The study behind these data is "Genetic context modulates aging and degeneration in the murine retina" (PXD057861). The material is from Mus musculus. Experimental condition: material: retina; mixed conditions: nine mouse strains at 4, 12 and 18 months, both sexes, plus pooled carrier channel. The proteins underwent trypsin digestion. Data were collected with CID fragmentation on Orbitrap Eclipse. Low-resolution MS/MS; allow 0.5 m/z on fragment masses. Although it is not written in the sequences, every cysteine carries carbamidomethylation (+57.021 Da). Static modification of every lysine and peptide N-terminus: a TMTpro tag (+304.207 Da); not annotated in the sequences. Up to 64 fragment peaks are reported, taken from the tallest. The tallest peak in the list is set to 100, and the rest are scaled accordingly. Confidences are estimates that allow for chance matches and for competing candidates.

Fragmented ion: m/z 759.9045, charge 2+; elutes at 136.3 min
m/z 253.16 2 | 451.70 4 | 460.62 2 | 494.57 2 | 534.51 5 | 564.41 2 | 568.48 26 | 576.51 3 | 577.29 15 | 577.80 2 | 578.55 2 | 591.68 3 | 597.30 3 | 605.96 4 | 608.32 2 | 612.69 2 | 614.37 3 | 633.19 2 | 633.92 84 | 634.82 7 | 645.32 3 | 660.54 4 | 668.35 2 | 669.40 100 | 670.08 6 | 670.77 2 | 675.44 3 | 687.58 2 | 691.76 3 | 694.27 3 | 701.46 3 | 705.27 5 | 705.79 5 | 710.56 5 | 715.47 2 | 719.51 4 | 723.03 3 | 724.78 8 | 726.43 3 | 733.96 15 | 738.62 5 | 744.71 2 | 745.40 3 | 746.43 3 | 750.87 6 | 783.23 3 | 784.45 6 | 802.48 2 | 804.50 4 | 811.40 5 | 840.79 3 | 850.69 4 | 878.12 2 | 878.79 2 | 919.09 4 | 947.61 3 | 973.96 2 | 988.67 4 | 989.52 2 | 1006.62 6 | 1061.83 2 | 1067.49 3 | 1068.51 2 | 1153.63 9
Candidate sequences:
#1 ALSDIDSFIAY, 90%
Elemental formula: C64[13C]7H108N12[15N]2O22
Mass error: +0.4 ppm
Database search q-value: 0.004
Protein's organism: Mus musculus
Cleavage: one end was not made by the enzyme
Matched peaks: 253.16 y2 | 715.47 y6 | 576.51 b3 | 804.50 b5 | 1006.62 b7 | 1153.63 b8 | 988.67 b7-H2O | 989.52 b7-H2O iso1